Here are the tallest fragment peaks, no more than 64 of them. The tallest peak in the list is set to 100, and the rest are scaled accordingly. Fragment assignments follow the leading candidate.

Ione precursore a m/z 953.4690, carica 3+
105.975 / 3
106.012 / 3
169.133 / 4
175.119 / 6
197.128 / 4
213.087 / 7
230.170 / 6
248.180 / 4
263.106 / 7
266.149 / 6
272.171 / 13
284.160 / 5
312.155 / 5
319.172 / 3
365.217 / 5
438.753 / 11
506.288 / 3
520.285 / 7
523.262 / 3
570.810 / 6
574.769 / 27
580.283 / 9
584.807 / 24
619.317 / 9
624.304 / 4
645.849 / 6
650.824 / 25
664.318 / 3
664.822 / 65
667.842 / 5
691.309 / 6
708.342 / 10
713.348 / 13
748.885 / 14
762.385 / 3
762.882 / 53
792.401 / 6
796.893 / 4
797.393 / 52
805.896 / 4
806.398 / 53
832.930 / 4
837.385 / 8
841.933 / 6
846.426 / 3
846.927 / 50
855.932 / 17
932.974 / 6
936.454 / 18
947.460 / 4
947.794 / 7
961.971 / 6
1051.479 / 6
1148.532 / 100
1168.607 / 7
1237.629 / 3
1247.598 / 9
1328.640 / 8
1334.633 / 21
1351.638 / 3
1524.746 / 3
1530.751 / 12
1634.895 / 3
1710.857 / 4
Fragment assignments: 169.133 is internal-PV-CO; 175.119 is y1; 197.128 is internal-PV; 213.087 is internal-PD; 230.170 is whole tag; 266.149 is internal-PVS-H2O; 284.160 is internal-PVS; 312.155 is internal-VPD; 319.172 is y3; 438.753 is b3 2+; 520.285 is b4 2+; 523.262 is y5; 574.769 is y11 2+; 580.283 is y6; 584.807 is b5 2+; 624.304 is y12 2+; 664.822 is b6 2+; 691.309 is y7-NH3; 708.342 is y7; 713.348 is b7 2+; 762.882 is b8 2+; 797.393 is b9-H2O 2+; 806.398 is b9 2+; 837.385 is y8; 846.927 is b10-H2O 2+; 855.932 is b10 2+; 936.454 is y9; 947.460 is parent-H2O 3+; 947.794 is parent-NH3 3+; 961.971 is b12 2+; 1051.479 is y10; 1148.532 is y11; 1168.607 is b5; 1247.598 is y12; 1328.640 is b6; 1334.633 is y13; 1524.746 is b8; 1530.751 is y15; 1710.857 is b10
Interpretation: (+229.16)-K(+229.16)C(+57.02)EYEC(+57.02)PVSVPDVEQGGFSGR
Est. probability: 0.99
Modified residues: a TMT 6/10/11-plex tag on the N-terminus, a TMT 6/10/11-plex tag on K1, carbamidomethylation on C2 and carbamidomethylation on C6
Calculated mass: 2857.3781 Da
Matched intensity: 81%
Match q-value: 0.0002
Protein: CoB--CoM heterodisulfide reductase iron-sulfur subunit A family protein (DQK91_16370, A0A6P1ZHA7)
Organism: Oceanidesulfovibrio marinus
Neutral mass: 2857.385 Da
Order not fixed by the main ion series: K1-E3, G17-F18, S19-G20

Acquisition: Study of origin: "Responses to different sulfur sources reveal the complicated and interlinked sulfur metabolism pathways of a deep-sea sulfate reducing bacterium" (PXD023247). The analysed material came from Oceanidesulfovibrio marinus. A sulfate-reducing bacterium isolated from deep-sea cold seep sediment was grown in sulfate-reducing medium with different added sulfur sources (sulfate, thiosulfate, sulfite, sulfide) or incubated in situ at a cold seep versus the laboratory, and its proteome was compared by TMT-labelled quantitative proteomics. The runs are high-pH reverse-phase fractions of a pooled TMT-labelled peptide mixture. Recorded for this sample: run type: fraction series; strain: CS1; material: cells. Digestion: trypsin. Instrument used: Q Exactive Plus. Fragmentation used: HCD.